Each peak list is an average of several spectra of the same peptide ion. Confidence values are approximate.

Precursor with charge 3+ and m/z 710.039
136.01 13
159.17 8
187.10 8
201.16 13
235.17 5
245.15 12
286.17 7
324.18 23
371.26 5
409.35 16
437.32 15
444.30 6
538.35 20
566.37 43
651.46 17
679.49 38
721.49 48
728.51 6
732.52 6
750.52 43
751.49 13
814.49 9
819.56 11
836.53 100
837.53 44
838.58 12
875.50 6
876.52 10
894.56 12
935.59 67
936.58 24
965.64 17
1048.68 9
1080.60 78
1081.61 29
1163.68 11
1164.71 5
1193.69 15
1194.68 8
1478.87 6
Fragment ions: 245.15 (y2-NH3+), 324.18 (b3+), 409.35 (y3+), 437.32 (b4+), 538.35 (a5+), 566.37 (b5+), 651.46 (a6+), 679.49 (b6+), 721.49 (y7+), 732.52 (b7-H2O+), 750.52 (b7+), 751.49 (b7+ iso1), 819.56 (b8-H2O+), 836.53 (y8+), 876.52 (b9-H2O+), 894.56 (b9+), 935.59 (y9+), 936.58 (y9+ iso1), 965.64 (b10+), 1048.68 (y10+), 1080.60 (b11+), 1081.61 (b11+ iso1), 1163.68 (y11+), 1164.71 (y11+ iso1), 1193.69 (b12+), 1194.68 (b12+ iso1), 1478.87 (b15+)
Hits:
  SHVLEIASGADIVDAIAGFSR 0.98
PTMs: none | Elemental formula: C93H150N26O31 | Theoretical neutral mass: 2127.0960 Da | Order taken from the database: S1-V3, S8-G9, I16-G18, F19-R21

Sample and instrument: The sample comes from Zea mays. These are HCD spectra. MS2 resolution: low (0.5 m/z tolerance).